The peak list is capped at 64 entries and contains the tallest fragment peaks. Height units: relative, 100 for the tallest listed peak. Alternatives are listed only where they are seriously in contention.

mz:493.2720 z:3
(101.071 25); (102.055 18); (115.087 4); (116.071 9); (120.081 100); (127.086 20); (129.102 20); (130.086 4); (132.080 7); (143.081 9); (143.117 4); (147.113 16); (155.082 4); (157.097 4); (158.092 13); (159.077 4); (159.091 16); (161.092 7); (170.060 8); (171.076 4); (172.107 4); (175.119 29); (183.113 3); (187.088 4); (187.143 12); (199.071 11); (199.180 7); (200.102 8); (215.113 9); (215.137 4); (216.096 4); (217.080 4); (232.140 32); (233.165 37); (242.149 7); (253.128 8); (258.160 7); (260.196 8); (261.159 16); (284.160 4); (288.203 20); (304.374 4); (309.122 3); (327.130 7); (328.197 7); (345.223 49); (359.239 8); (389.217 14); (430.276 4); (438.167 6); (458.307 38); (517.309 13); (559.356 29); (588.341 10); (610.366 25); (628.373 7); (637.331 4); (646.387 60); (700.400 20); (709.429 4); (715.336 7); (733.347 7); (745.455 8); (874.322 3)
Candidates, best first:
#1 FLQAGSEVSTLLGR - 99%
PTMs: none
Monoisotopic mass: 1476.7936 Da
Intensity explained: 64%
Cleavages seen: 9 of 13
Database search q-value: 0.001
Protein: H(+)-transporting two-sector ATPase (atpB, A8CCZ5)
Location: 113-126
Explained peaks: y1 (175.119) | y2 (232.140) | y3 (345.223) | y4 (458.307) | y5 (559.356) | y6 (646.387) | y7 (745.455) | b2 (261.159) | b3 (389.217) | b7 (733.347) | y1-NH3 (158.092) | y2-NH3 (215.113) | y3-NH3 (328.197) | y6-H2O (628.373) | b7-H2O (715.336) | a2 (233.165) | int. QA-CO (172.107) | int. TL-CO (187.143) | int. SE-H2O (199.071) | int. QA (200.102) | int. TL (215.137) | int. AGS (216.096) | int. SE (217.080) | int. LQ (242.149) | Q immonium (101.071) | E immonium (102.055) | F immonium (120.081)

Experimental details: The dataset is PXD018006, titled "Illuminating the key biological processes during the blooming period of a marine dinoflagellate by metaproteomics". The sample was taken from Prorocentrum donghaiense. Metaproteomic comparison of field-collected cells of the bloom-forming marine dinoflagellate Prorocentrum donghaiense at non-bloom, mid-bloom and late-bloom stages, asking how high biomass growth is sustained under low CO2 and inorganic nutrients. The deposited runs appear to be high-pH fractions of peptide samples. Sample details: material: cells (field phytoplankton); setting: coastal sea, dinoflagellate bloom area; extract: tryptic peptides, high-pH reversed-phase fraction. Proteins were proteolysed with trypsin. The fragmentation method was HCD, and the measurements were made on Q Exactive HF.